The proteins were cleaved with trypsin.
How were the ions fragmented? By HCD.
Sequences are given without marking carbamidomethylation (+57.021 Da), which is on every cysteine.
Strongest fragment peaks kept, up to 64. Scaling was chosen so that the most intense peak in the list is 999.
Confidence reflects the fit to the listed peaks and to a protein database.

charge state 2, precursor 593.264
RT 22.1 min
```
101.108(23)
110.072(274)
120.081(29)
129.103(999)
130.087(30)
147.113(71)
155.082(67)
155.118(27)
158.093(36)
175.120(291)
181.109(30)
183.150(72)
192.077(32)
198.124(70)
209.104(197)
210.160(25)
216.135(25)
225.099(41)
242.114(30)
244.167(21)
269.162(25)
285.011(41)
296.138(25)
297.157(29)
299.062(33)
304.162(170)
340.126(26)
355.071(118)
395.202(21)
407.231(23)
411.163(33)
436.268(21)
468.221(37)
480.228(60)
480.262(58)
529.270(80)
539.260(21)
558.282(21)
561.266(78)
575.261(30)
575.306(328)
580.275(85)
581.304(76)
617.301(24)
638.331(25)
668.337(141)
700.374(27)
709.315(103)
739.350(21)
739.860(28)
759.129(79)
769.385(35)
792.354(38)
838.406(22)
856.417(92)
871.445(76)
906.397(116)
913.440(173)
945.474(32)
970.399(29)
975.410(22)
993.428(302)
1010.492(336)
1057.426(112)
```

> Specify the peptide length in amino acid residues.
9 residues in total.

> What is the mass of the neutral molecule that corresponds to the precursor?
Take the m/z, subtract 1.00728, multiply what remains by 2, and you get 1184.513 Da.

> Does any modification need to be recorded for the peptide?
Yes; oxidation on M4.

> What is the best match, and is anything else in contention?
- KSNM[Oxidation]EFEER	99%

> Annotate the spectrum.
175.120,y1
304.162,y2
580.275,y4
709.315,y5
970.399,y7
1057.426,y8
216.135,b2
158.093,y1-NH3
792.354,y6-CH4SO
906.397,y7-CH4SO
993.428,y8-CH4SO
198.124,b2-H2O
101.108,a1
561.266,parent-CH4SO^2
120.081,Imm-F
Probably mixed in: KVAHSDKPGSTSTASFR (3+, m/z 592.64): b4 436.268, y4 480.262, y5 581.304, b6 638.331, y6 668.337, y7 769.385, y8 856.417, y9 913.440, y10 1010.492